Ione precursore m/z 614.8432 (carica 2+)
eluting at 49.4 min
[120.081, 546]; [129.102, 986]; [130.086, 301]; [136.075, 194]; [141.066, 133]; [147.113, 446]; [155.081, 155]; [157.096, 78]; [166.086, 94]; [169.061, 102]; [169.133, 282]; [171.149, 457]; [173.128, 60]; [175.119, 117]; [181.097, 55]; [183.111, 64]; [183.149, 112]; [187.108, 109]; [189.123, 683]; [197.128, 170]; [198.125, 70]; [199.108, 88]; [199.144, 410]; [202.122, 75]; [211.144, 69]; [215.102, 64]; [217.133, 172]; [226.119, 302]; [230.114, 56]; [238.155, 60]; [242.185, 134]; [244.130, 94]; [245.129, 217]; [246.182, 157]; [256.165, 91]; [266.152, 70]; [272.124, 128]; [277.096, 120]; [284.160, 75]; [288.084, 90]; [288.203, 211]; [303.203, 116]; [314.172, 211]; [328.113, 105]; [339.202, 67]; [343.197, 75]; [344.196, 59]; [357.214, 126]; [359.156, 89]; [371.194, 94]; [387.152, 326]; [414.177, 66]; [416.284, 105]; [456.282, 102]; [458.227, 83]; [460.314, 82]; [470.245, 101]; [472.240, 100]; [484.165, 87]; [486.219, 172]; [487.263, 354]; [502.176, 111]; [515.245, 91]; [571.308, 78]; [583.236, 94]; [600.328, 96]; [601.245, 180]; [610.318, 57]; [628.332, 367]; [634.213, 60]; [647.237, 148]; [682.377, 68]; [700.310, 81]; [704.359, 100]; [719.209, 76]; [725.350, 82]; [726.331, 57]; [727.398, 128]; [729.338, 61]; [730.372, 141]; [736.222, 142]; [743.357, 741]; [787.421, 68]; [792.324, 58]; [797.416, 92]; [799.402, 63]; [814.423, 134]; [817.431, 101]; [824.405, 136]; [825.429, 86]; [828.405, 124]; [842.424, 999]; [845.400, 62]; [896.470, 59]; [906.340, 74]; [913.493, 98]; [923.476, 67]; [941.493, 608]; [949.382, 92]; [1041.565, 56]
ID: LKDDGVDVVVVA (prob. 0.99)
Formula: C54H93N13O19; Monoisotopic mass: 1227.6711 Da; Explained intensity: 31%; Specificity: one end was not made by the enzyme
Fragment assignments: 189.123 = y2, 242.185 = b2, 272.124 = int DGV, 288.084 = int DDG, 314.172 = int VDV, 339.202 = b3-18, 357.214 = b3, 359.156 = int KDD, 371.194 = int GVDV, 387.152 = int DDGV, 472.240 = b4, 610.318 = b6-18, 628.332 = b6, 725.350 = b7-18, 726.331 = b7-17, 743.357 = b7, 842.424 = b8, 913.493 = a9, 923.476 = b9-18, 941.493 = b9

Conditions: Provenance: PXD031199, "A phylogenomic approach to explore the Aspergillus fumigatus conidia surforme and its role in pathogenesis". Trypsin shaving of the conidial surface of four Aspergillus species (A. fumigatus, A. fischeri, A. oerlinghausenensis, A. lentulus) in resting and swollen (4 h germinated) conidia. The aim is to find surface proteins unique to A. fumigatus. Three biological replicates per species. Conditions of this sample: material: conidial surface peptides (trypsin shaving); medium: potato dextrose agar. The protease used was trypsin. Instrument of acquisition: Q Exactive HF.